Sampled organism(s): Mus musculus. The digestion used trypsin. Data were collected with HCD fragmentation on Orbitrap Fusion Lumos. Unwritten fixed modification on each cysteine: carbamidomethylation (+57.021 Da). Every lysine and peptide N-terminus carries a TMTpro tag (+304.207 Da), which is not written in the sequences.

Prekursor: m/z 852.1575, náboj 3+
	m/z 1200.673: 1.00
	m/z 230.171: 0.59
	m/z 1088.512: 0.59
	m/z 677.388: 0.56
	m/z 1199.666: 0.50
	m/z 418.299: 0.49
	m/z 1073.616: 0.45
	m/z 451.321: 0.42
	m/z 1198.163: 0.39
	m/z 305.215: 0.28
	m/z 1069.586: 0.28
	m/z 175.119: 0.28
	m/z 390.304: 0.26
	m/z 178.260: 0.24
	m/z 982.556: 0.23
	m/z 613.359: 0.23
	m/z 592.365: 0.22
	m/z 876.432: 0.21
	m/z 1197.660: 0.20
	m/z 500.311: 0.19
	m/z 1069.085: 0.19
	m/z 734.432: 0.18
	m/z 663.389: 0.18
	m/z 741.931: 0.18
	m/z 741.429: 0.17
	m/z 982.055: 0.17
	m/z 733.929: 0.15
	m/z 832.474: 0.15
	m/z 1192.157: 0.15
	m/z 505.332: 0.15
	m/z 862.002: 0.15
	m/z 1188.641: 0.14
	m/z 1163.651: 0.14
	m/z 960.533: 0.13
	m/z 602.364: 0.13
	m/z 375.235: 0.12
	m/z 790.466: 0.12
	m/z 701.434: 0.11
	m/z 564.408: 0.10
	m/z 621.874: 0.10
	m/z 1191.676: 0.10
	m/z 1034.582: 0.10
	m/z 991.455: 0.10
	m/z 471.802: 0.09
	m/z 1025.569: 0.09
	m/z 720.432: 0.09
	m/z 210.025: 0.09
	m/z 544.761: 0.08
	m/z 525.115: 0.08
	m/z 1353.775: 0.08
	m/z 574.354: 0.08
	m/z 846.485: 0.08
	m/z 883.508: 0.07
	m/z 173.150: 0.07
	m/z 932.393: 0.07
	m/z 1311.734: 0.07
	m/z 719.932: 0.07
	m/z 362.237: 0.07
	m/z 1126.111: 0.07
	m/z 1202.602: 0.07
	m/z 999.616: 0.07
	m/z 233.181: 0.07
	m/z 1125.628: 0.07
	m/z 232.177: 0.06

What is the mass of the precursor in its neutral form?
Using (m/z − 1.00728) × 3, the mass is 2553.451 Da.

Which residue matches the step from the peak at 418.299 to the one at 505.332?
Between the peaks lies a gap of 87.033, matching serine (S), for which the residue mass is 87.032.

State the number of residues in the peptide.
18 amino acid residues.

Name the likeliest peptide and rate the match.
ISSPTGSKDLQMVNISLR (99%)

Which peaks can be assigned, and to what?
175.119 y1; 305.215 intact tag; 375.235 y3; 390.304 a1; 418.299 b1; 505.332 b2; 574.354 b3-H2O; 592.365 b3; 602.364 y5; 701.434 y6; 741.429 b9 2+; 741.931 b9 2+ iso1; 790.466 b5; 832.474 y7; 846.485 precursor-NH3 3+; 862.002 b11 2+; 960.533 y8; 982.055 y15 2+; 982.556 y15 2+ iso1; 1025.569 y16 2+; 1069.085 y17 2+; 1069.586 y17 2+ iso1; 1073.616 y9; 1125.628 b16-NH3 2+; 1188.641 y10